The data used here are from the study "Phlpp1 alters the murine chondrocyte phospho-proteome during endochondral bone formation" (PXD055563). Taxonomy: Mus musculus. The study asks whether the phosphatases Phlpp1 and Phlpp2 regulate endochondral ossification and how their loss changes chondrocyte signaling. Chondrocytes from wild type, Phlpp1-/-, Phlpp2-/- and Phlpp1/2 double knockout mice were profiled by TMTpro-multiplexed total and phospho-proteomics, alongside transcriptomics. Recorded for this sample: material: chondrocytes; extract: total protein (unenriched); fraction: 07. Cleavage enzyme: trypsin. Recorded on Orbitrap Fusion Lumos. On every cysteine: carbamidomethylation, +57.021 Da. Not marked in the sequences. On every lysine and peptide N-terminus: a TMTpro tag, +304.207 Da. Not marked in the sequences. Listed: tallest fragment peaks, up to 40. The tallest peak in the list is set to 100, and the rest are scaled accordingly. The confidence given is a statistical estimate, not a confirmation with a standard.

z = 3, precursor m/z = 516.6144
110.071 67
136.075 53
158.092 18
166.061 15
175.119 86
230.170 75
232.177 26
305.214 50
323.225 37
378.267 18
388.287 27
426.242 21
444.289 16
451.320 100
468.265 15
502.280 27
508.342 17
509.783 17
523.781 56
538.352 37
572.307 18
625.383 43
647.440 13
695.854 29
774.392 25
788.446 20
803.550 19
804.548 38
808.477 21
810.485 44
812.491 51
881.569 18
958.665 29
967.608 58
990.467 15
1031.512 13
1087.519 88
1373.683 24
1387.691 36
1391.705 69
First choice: RPSEGSQPMVR (firm, 99%)
Modified residues: only the fixed ones
Calculated monoisotopic mass: 1546.8211 Da
Share of listed intensity explained: 26%
Cleavages seen: 6 of 10
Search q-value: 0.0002
Measured neutral mass: 1546.821 Da
Stretches of unproven order: S3-E4, G5-Q7, M9-V10
What each peak is:
ion	m/z
y1-NH3	158.092
y1	175.119
cleaved tag	305.214
y4	502.280
b7(2+)	523.781
b8(2+)	572.307
y7	774.392
y9	990.467
y10	1087.519